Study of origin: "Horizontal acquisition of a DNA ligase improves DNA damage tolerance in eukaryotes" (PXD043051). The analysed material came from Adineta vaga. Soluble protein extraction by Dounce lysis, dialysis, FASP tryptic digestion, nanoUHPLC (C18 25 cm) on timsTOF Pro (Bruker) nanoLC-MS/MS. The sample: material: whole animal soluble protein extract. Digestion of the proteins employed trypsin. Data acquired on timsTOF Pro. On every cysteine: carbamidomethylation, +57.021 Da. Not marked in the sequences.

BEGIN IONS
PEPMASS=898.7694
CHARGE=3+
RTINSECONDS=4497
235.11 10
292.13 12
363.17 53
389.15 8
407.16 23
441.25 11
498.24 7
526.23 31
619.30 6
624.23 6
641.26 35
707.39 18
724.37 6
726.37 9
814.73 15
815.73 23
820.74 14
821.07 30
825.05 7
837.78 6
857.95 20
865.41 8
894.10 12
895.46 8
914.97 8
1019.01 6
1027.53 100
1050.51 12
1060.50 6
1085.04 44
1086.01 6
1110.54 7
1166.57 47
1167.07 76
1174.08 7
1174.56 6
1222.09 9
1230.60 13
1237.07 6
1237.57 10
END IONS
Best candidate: AYQYDPQNPMVLNHLANHFFFK
Assignment confidence: 0.90
Also possible: n/a
Calculated monoisotopic mass: 2693.2849 Da
Mass error: +0.5 ppm
Matched intensity: 75%
Cleavages seen: 7 of 21
Neutral mass: 2693.286 Da
Peak assignments: 235.11: b2, 292.13: int. YQ, 363.17: b3, 407.16: int. QYD, 441.25: y3, 498.24: a4, 526.23: b4, 624.23: b5-NH3, 641.26: b5, 820.74: y20+++, 821.07: y20+++ M+1, 857.95: y14++, 914.97: y15++, 1019.01: y17-NH3++, 1027.53: y17++, 1085.04: y18++, 1166.57: y19++, 1167.07: y19++ M+1, 1222.09: y20-NH3++, 1230.60: y20++